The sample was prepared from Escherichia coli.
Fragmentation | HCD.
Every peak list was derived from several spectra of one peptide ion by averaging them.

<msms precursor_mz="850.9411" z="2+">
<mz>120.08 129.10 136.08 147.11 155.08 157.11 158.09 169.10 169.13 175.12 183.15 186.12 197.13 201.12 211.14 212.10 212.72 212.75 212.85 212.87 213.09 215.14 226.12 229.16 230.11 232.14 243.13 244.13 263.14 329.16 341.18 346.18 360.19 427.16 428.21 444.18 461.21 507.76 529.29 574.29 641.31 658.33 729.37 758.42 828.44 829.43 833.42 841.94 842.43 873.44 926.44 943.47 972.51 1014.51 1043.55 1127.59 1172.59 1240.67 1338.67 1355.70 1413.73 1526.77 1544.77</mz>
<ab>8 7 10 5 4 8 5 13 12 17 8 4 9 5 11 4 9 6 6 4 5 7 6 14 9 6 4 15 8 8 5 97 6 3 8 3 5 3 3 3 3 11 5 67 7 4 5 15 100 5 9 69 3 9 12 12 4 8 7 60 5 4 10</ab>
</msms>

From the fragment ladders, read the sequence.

The precursor sits at m/z 850.9411 with charge 2+, so the neutral mass is 1699.868 Da.

y series, C-terminal end first, starting from the mass of water plus a proton (19.018):
y1 175.12: +156.10 = R
y2 232.14: +57.02 = G
y3 346.18: +114.04 = N
y4 461.21: +115.03 = D
y5 574.29: +113.08 = L/I
y7 758.42: +184.13 = a gap that could be A + L/I
y8 873.44: +115.02 = D
y9 972.51: +99.07 = V
y10 1043.55: +71.04 = A
y11 1172.59: +129.04 = E
y13 1413.73: +241.14 = a gap that could be L/I + Q
y14 1544.77: +131.04 = M
What is left from the last y ion to MH+: 156.10 = R

The b ladder begins at 1.007 (a proton) and is read from the N-terminus:
b? 529.29: +528.28 = unidentified residues
b? 658.33: +129.04 = E
b? 729.37: +71.04 = A
b? 828.44: +99.07 = V
b? 943.47: +115.03 = D
b? 1014.51: +71.04 = A
b? 1127.59: +113.08 = L/I
b? 1240.67: +113.08 = L/I
b? 1355.70: +115.03 = D
b? 1526.77: +171.07 = a gap that could be G + N
How far from the last b ion to MH+ minus water? 156.09 = R

The steps fix RM[241.14 Da]EAVDALLDNGR, where a mass stands for residues that they leave open. Read L as L or I.

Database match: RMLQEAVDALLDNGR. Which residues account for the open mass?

Gap 241.14 -> LQ (241.143)
Whole peptide: calculated 1699.868 Da, measured 1699.868.

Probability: 99%
Ion assignments:
y1-H2O	157.11
y1-NH3	158.09
y1	175.12
y2	232.14
y3-NH3	329.16
y3	346.18
internal-QEAV	428.21
y4-NH3	444.18
y4	461.21
b9(2+)	507.76
b4	529.29
y5	574.29
b5-NH3	641.31
b5	658.33
b6	729.37
y7	758.42
b7	828.44
b7 13C	829.43
precursor-H2O(2+)	841.94
precursor-NH3(2+)	842.43
y8	873.44
b8-NH3	926.44
b8	943.47
y9	972.51
b9	1014.51
y10	1043.55
b10	1127.59
y11	1172.59
b11	1240.67
b12-NH3	1338.67
b12	1355.70
y13	1413.73
b14	1526.77
y14	1544.77